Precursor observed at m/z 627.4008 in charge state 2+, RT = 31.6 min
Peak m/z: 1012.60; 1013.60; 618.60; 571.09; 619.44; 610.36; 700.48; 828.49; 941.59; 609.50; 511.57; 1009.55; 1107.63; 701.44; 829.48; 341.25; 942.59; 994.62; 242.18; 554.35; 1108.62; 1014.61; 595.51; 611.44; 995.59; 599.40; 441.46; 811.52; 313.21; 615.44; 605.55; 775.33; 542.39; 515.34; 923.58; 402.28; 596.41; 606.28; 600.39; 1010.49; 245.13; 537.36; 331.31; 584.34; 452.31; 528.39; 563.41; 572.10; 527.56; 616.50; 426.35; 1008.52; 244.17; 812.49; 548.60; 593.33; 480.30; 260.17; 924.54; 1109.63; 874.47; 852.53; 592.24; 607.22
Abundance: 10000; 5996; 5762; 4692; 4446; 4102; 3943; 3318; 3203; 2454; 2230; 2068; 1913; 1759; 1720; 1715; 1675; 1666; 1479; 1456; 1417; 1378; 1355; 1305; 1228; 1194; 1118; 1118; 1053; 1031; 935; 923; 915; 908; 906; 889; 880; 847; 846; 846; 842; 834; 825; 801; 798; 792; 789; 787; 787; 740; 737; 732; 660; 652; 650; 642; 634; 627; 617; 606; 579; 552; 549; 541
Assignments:
y2 260.17
y3 331.31
y4 402.28
y5 515.34
y7 700.48
y8 828.49
y9 941.59
y10 1012.60
y11++ 571.09
b2 242.18
b3 313.21
b4 426.35
b5 554.35
b8 852.53
b9 923.58
b10 994.62
b11 1107.63
b5-NH3 537.36
b6-H2O 593.33
parent-H2O++ 618.60
y7 isotope 701.44
y8 isotope 829.48
y9 isotope 942.59
y10 isotope 1013.60
b11 isotope 1108.62
Sequences that fit:
1. IKALQGQLAALK [high, 99%]
Chemical formula: C57H104N16O15
Theoretical neutral mass: 1252.7867 Da
Bond coverage: 10 of 11
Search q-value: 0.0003
Observed mass: 1252.787 Da

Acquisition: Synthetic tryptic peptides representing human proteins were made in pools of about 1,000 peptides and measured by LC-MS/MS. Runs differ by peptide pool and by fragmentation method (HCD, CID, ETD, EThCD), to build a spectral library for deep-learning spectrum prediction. MS/MS on Orbitrap Fusion ETD, fragmentation by CID. Low-resolution MS/MS; allow 0.5 m/z on fragment masses. These are synthetic peptides, not a digest.